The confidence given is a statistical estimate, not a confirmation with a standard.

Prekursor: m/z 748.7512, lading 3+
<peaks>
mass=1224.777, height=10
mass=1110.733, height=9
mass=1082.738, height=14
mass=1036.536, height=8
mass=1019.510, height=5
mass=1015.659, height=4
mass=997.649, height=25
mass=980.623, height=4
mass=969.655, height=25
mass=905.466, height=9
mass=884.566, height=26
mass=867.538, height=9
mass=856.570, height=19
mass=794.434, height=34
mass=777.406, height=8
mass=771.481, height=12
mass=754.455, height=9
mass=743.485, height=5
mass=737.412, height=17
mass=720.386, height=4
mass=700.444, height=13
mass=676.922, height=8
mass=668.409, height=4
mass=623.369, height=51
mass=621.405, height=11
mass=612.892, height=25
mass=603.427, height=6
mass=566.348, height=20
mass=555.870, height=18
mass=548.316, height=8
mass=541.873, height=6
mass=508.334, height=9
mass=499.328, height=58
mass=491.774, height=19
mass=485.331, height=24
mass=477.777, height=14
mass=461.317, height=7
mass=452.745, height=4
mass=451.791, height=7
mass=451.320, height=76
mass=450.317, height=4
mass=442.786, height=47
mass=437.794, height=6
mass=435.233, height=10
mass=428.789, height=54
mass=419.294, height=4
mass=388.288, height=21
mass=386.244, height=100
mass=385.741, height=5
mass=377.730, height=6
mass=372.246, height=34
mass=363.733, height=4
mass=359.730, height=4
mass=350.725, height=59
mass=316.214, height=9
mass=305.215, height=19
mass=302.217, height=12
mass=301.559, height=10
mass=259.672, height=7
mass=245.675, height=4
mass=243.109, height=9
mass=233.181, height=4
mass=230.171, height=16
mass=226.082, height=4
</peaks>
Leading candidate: [+304.2071]-RGIS[+79.9663]ALLLNQGNGDK[+304.2071]
Confidence: confident
Calculated mass: 2243.2284 Da | Precursor error: +1.5 ppm | Explained intensity: 67% | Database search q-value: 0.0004 | Order taken from the database: S4-A5, N9-Q10
Fragment matches: {"243.109": "int NQ", "259.672": "b2++", "305.215": "intact tag", "316.214": "b3++", "350.725": "b4-H3PO4++", "386.244": "b5-H3PO4++", "435.233": "b5++", "442.786": "b6-H3PO4++", "451.320": "y1", "452.745": "y6-H2O++", "461.317": "b1", "491.774": "b6++", "499.328": "b7-H3PO4++", "548.316": "b7++", "555.870": "b8-H3PO4++", "566.348": "y2", "603.427": "a3", "612.892": "b9-H3PO4++", "623.369": "y3", "676.922": "b10-H3PO4++", "700.444": "b4-H3PO4", "720.386": "y4-NH3", "737.412": "y4", "771.481": "b5-H3PO4", "777.406": "y5-NH3", "794.434": "y5", "884.566": "b6-H3PO4", "905.466": "y6-NH3", "997.649": "b7-H3PO4", "1019.510": "y7-NH3", "1036.536": "y7", "1110.733": "b8-H3PO4", "1224.777": "b9-H3PO4"}

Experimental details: Taxon: Mus musculus. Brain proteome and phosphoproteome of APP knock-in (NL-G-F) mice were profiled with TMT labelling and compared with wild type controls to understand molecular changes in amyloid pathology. Protein cleavage by trypsin. Measured on Q Exactive HF (HCD).